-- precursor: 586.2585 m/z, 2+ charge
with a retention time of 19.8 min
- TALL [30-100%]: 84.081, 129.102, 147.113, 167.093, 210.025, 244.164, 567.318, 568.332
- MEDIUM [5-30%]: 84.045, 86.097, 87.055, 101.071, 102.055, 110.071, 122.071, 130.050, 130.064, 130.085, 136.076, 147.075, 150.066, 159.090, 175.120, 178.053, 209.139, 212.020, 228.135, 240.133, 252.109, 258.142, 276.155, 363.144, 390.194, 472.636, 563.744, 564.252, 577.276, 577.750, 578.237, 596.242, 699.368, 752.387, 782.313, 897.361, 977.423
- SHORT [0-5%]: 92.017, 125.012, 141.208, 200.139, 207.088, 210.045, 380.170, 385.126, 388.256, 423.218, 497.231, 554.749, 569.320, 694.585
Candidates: {"[Carbamidomethyl]-HGQSEWNEK": "likely, 80%", "H[Carbamidomethyl]GQSEWNEK": "long shot, 10%"}
Protein match: Phosphoglycerate mutase 1 (GPM1, P00950) | Location: 9-17 | Protein's organism: Saccharomyces cerevisiae
Assigned peaks (top candidate): 147.113 [y1], 276.155 [y2], 390.194 [y3], 977.423 [y8], 252.109 [b2], 380.170 [b3], 596.242 [b5], 782.313 [b6], 129.102 [y1-H2O], 130.085 [y1-NH3], 258.142 [y2-H2O], 363.144 [b3-NH3], 578.237 [b5-H2O], 167.093 [a1], 577.750 [precursor-NH3++], 84.045 [imm E-H2O], 84.081 [imm K-NH3], 87.055 [imm N], 101.071 [imm Q], 102.055 [imm E], 110.071 [imm H], 159.090 [imm W]

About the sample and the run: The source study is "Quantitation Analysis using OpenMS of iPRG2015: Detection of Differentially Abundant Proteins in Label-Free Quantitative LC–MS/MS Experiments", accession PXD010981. organism=Saccharomyces cerevisiae. The sample: strain: S288c (ATCC 204508); material: tryptic digest of whole cells with spiked-in protein digests; spike-in mixture: sample 1. Cleavage enzyme: trypsin. Spectra were recorded on Q Exactive using HCD fragmentation.